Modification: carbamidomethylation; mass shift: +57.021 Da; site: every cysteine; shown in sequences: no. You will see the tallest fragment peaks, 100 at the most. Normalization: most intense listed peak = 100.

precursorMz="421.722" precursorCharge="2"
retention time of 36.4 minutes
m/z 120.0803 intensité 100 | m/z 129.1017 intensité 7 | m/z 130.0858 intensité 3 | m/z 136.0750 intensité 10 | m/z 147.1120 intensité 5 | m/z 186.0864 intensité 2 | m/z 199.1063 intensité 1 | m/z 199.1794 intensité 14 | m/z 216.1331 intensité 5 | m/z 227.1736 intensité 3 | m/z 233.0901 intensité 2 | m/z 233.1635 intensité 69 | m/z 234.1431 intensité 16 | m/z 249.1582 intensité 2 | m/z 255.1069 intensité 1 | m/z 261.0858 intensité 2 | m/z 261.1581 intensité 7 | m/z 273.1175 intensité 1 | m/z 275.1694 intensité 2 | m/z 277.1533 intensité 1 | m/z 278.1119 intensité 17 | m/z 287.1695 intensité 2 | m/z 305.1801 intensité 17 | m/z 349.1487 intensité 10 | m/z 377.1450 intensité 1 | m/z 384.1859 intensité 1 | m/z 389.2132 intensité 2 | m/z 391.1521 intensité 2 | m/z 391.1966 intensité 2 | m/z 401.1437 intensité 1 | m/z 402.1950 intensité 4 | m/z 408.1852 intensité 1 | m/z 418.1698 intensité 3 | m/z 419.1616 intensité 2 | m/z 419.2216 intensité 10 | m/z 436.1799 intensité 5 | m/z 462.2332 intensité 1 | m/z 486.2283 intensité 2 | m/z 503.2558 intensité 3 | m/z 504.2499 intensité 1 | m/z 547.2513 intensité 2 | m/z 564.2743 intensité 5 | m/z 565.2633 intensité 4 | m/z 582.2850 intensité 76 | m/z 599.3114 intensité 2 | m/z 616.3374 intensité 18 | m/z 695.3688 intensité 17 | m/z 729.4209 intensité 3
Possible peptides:
- FLYNASK, 98%
Mods: none
Theoretical neutral mass: 841.4334 Da
Intensity explained: 85%
Backbone bonds with an ion: 6 of 6
Measured neutral mass: 841.429 Da
Explained peaks: y(1) (147.1120), y(2) (234.1431), y(3) (305.1801), y(4) (419.2216), y(5) (582.2850), y(6) (695.3688), b(2) (261.1581), y(1)-H2O (129.1017), y(1)-NH3 (130.0858), y(2)-H2O (216.1331), y(3)-H2O (287.1695), y(4)-NH3 (402.1950), y(5)-H2O (564.2743), y(5)-NH3 (565.2633), a(2) (233.1635), internal-NA (186.0864), internal-LY-CO (249.1582), internal-NAS-H2O (255.1069), internal-NAS (273.1175), internal-LY (277.1533), internal-YN (278.1119), internal-YNA (349.1487), internal-LYN (391.1966), internal-YNAS (436.1799), internal-LYNA (462.2332), Imm-F (120.0803), Imm-Y (136.0750)

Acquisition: Origin (species): Homo sapiens. Fragmented by HCD.